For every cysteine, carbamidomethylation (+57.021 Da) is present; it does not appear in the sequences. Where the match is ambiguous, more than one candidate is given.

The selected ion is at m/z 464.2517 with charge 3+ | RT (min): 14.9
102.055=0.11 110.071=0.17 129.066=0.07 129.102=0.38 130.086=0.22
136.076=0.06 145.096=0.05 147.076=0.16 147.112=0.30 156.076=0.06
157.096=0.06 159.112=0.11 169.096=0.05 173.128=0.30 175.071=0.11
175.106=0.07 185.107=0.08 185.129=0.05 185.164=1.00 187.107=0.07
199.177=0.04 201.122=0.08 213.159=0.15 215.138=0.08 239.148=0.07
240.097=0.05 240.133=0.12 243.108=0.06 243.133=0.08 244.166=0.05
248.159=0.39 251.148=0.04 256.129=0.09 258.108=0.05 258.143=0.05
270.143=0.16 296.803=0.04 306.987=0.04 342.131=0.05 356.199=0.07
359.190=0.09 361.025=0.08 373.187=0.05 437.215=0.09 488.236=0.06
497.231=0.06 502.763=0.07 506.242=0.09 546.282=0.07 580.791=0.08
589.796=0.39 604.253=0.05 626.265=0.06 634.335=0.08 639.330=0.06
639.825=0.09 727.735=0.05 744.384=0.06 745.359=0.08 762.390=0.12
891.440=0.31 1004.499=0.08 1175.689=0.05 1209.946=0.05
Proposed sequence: IVSSIEQKEE[+14.0157]SK
Estimated confidence: toss-up
Could also be: IVSSIEQKE[+14.0157]ESK - long shot
The site of the modification is ambiguous.
Observed mass: 1389.733 Da
Identified fragments (top candidate): a2 (185.164), y10++ (589.796), y1-H2O (129.102), y7 (891.440), internal SI-CO (173.128), y1 (147.112), y1-NH3 (130.086), internal SS-CO (147.076), b2 (213.159), y6 (762.390), internal KE-H2O (240.133), internal VS-CO (159.112), internal SS (175.071), immonium E (102.055), y4 (506.242), y7-H2O++ (437.215), y3-H2O (359.190), internal SI (201.122), y6-NH3 (745.359), y10-H2O++ (580.791), y5 (634.335), internal IE-CO (215.138), internal IE (243.133), internal VS (187.107), y9++ (546.282), y8++ (502.763), y4-H2O (488.236), y11++ (639.330), y6-H2O (744.384), internal EQ (258.108), internal EQ-H2O (240.097), y6-NH3++ (373.187), internal VS-H2O (169.096), internal KE (258.143)

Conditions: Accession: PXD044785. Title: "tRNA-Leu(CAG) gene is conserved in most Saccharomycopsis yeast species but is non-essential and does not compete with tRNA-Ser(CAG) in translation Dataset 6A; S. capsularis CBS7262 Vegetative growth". Sample origin: Saccharomycopsis capsularis. Conditions of this sample: strain: CBS7262; material: cells; time: vegetative growth, 3 days; medium: YPD agar. Enzyme: trypsin. Setup: Q Exactive, HCD.